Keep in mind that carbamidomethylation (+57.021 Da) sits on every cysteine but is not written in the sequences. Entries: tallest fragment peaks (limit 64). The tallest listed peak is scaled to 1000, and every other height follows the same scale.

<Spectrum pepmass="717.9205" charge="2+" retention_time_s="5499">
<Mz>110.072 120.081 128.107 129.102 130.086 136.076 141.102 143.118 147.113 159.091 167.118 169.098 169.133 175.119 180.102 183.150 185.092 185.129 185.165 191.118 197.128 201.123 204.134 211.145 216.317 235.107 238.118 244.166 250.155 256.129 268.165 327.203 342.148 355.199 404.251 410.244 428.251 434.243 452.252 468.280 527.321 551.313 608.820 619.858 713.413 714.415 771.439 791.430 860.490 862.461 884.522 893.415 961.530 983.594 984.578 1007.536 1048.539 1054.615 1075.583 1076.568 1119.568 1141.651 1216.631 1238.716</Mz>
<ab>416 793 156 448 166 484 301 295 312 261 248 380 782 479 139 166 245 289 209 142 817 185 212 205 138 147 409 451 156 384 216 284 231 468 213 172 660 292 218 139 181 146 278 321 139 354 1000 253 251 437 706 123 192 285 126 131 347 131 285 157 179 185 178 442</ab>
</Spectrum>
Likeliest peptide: (+26)-VAPSAVLGPNVSIGK
Confidence: very likely, 85%
Alternative assignments: none
Calculated monoisotopic mass: 1433.8242 Da; Precursor mass error: +1.6 ppm; Bonds covered: 10 of 14; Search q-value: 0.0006; Protein: Mannose-1-phosphate guanylyltransferase regulatory subunit alpha (Gmppa, Q922H4); Organism: Mus musculus
Assignments: {"129.10": "y_1-H2O", "130.09": "y_1-NH3", "147.11": "y_1", "169.13": "a_2", "197.13": "b_2", "204.13": "y_2", "238.12": "int. APS-H2O", "256.13": "int. APS", "268.17": "int. LGP", "355.20": "int. PSAV", "404.25": "y_4", "434.24": "b_5-H2O", "452.25": "b_5", "468.28": "int. PSAVL", "551.31": "b_6", "619.86": "y_13²⁺", "714.42": "y_7", "771.44": "y_8", "884.52": "y_9", "983.59": "y_10", "1054.62": "y_11", "1141.65": "y_12", "1238.72": "y_13"}

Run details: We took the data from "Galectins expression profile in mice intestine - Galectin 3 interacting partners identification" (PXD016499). The sample was taken from Mus musculus. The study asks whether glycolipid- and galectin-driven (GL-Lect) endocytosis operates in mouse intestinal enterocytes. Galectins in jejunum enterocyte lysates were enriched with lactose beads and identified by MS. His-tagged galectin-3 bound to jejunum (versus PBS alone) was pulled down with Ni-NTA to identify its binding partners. Sample conditions: strain: C57BL/6; material: jejunum enterocytes. Proteolysis: trypsin. Fragmentation used: HCD.